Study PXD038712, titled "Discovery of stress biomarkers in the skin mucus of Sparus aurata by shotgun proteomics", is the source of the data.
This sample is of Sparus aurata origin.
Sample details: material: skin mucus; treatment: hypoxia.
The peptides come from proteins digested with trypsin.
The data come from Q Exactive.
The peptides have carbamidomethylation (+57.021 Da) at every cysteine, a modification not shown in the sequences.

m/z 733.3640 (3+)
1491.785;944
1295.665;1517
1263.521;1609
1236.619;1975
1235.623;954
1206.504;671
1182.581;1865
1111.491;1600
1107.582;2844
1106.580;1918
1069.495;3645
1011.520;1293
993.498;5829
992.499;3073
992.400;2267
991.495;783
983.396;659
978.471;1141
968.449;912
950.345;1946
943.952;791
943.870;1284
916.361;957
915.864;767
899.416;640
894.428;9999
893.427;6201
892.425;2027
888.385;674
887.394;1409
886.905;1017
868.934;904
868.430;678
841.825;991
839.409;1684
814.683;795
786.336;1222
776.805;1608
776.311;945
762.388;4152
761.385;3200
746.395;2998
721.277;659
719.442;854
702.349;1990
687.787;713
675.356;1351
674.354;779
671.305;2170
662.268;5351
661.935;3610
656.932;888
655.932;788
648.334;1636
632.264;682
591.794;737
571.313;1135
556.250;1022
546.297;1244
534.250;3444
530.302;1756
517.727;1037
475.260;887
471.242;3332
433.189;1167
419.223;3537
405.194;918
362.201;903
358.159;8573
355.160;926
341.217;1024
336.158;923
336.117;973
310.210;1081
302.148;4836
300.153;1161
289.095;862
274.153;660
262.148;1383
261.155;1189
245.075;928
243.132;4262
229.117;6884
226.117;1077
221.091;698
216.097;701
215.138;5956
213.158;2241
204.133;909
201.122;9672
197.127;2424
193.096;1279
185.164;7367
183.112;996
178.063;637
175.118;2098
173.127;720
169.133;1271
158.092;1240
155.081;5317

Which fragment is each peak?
[(158.092, "y1-NH3"), (175.118, "y1"), (215.138, "a2"), (243.132, "b2"), (300.153, "b3"), (530.302, "y5"), (591.794, "y11^2"), (648.334, "y12^2"), (702.349, "y7"), (746.395, "y14^2"), (839.409, "y8"), (868.430, "y16^2"), (868.934, "y16^2+i"), (968.449, "y9"), (978.471, "y18^2"), (1069.495, "y10"), (1182.581, "y11"), (1295.665, "y12"), (1491.785, "y14")]

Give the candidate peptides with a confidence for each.
1) LEGYDEPVLITEHGDLGQGR [99%]

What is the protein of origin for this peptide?
F-actin-capping protein subunit alpha (capza1b, A0A671UUU3), residues 73 to 92.

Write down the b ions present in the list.
b2 and b3.